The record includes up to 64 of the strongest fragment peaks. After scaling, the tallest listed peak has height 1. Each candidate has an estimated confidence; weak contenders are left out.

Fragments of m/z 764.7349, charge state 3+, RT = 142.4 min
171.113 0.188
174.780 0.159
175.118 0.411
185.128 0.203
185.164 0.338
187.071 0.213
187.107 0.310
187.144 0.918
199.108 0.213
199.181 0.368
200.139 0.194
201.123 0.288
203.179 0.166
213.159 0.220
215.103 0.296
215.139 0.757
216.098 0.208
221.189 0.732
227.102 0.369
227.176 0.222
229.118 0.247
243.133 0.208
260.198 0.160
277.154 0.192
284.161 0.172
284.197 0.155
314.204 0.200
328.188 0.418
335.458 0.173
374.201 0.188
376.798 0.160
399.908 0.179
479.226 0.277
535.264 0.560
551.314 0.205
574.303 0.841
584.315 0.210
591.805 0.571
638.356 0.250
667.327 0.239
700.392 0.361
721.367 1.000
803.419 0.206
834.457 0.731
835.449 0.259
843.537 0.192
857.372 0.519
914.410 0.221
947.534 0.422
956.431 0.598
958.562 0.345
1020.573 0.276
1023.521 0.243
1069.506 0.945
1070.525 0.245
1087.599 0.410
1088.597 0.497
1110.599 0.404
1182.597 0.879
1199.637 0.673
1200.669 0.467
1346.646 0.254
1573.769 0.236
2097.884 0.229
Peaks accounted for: 200.139 is y2-H2O; 201.123 is y2-NH3; 535.264 is b9++; 574.303 is y5; 591.805 is b10++; 721.367 is y6; 834.457 is y7; 857.372 is b7; 947.534 is y8; 956.431 is b8; 1069.506 is b9; 1110.599 is y9; 1182.597 is b10
ID: REPTDEEVLLYILFPMQAK (confidence 90%)
Modified residues: none
Chemical formula: C105H166N24O31S
Mass error: -1.9 ppm
Matched intensity: 35%
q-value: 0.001
From protein: Pyruvate carboxylase c-terminal domain (pycA, O67484)
Residues: 448-466
Species: Aquifex aeolicus
Observed mass: 2291.183 Da
Order not shown by the fragments: R1-E7, P15-K19

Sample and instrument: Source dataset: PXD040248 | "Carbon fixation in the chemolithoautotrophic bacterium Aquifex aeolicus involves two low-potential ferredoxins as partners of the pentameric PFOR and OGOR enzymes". Species of origin: Aquifex aeolicus. Sample details: strain: VF5; material: cells; medium: SME mineral medium with thiosulfate under H2/CO2; time: late exponential phase; extract: total protein extract (5% SDS), S-Trap digestion. Protease for the digest: trypsin. Measured on Q Exactive (HCD).